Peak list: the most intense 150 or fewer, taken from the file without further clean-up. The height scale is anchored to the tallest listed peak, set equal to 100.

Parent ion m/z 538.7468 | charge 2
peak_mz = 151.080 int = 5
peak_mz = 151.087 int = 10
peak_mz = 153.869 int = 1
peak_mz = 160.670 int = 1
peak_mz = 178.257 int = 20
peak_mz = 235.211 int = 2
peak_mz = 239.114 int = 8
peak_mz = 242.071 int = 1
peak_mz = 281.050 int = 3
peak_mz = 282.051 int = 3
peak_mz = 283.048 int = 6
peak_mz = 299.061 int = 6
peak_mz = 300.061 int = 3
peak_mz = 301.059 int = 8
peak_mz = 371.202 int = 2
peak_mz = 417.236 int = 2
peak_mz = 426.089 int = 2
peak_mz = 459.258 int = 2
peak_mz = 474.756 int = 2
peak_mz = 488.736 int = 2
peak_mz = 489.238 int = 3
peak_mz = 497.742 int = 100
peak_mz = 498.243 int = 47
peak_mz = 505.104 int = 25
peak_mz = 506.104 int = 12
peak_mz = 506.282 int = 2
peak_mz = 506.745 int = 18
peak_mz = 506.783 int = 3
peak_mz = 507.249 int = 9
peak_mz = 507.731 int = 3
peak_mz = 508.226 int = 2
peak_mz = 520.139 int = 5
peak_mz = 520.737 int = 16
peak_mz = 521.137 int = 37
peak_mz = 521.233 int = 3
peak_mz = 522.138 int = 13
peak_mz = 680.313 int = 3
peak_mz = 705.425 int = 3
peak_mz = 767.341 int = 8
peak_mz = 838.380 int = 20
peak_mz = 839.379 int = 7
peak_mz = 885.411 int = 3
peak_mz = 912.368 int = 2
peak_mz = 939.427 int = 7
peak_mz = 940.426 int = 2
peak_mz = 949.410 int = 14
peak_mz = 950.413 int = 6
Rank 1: HTASPTGM(+15.99)MK
Reliability: uncertain, 55%
Other contenders: HTASPTGMM(+15.99)K - outside chance, 35%
Localization is not certain.
Source protein: Protein transport protein Sec24D (SEC24D, O94855) | Position in protein: 34-43 | Species: Homo sapiens
Fragment matches, taking the likeliest candidate:
* 680.313 = y6
* 767.341 = y7
* 838.380 = y8
* 939.427 = y9
* 239.114 = b2
* 912.368 = b9-H2O
* 506.745 = precursor-CH4SO(2+)
* 507.249 = precursor-CH4SO(2+) iso1
* 839.379 = y8 iso1
* 940.426 = y9 iso1

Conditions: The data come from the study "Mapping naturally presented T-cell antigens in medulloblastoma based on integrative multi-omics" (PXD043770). Organism(s): Homo sapiens. Experimental condition: material: brain tumor tissue; clinical group: medulloblastoma; extract: HLA class I immunoprecipitation (W6/32). Prep note: protease digestion skipped. Instrument used: Orbitrap Fusion Lumos. Fragmentation used: CID.